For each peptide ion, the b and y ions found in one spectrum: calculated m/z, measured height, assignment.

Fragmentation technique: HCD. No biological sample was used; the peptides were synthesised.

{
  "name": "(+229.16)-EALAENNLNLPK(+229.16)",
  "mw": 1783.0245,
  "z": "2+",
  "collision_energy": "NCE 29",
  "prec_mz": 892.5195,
  "MZ": [359.213, 376.276, 430.250, 473.328, 543.334, 586.413, 614.371, 700.456, 743.414, 813.540, 857.457, 927.582, 971.500, 1041.625, 1084.584, 1170.668, 1198.627, 1241.705, 1311.711, 1354.789, 1425.826],
  "ab": [140, 50, 130, 999, 180, 120, 120, 100, 100, 40, 40, 30, 50, 40, 50, 40, 80, 40, 110, 10, 10],
  "annotation": ["b1", "y1", "b2", "y2", "b3", "y3", "b4", "y4", "b5", "y5", "b6", "y6", "b7", "y7", "b8", "y8", "b9", "y9", "b10", "y10", "y11"]
}

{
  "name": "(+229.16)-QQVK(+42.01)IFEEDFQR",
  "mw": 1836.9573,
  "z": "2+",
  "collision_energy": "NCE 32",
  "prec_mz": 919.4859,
  "MZ": [175.119, 303.178, 358.229, 450.246, 486.287, 508.311, 565.273, 585.356, 694.315, 755.461, 823.358, 868.545, 970.427, 1015.614, 1083.510, 1144.656, 1253.616, 1273.699, 1352.684, 1388.726, 1480.743, 1663.853],
  "ab": [370, 60, 579, 999, 549, 20, 200, 360, 200, 659, 70, 420, 200, 140, 170, 120, 230, 60, 120, 180, 110, 30],
  "annotation": ["y1", "y2", "b1", "y3", "b2", "b6++", "y4", "b3", "y5", "b4", "y6", "b5", "y7", "b6", "y8", "b7", "y9", "b8", "y10", "b9", "y11", "b11"]
}

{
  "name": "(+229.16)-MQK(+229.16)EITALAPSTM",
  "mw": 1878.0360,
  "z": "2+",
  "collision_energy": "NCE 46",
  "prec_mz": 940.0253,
  "MZ": [150.058, 251.106, 338.138, 361.211, 435.191, 489.269, 595.354, 630.873, 687.415, 846.527, 975.570, 1088.654, 1189.702, 1260.739],
  "ab": [291, 354, 51, 329, 76, 253, 999, 405, 51, 152, 316, 126, 126, 51],
  "annotation": ["y1", "y2", "y3", "b1", "y4", "b2", "b6++", "b7++", "b8++", "b3", "b4", "b5", "b6", "b7"]
}

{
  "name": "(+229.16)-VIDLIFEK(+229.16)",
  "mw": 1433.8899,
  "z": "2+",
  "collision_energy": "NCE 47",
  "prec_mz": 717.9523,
  "MZ": [329.239, 376.276, 442.323, 505.318, 557.350, 652.387, 670.434, 765.471, 783.518, 878.555, 930.586, 993.582],
  "ab": [480, 290, 130, 120, 999, 190, 240, 50, 70, 40, 20, 20],
  "annotation": ["b1", "y1", "b2", "y2", "b3", "y3", "b4", "y4", "b5", "y5", "b6", "y6"]
}

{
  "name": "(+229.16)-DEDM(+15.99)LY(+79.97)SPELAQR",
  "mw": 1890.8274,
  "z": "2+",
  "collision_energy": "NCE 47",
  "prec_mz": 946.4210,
  "MZ": [175.119, 303.178, 345.197, 374.215, 474.240, 487.299, 589.267, 616.341, 713.394, 736.302, 800.426, 849.386, 1043.456, 1156.540],
  "ab": [629, 130, 649, 170, 230, 330, 999, 30, 240, 70, 100, 50, 20, 20],
  "annotation": ["y1", "y2", "b1", "y3", "b2", "y4", "b3", "y5", "y6", "b4", "y7", "b5", "y8", "y9"]
}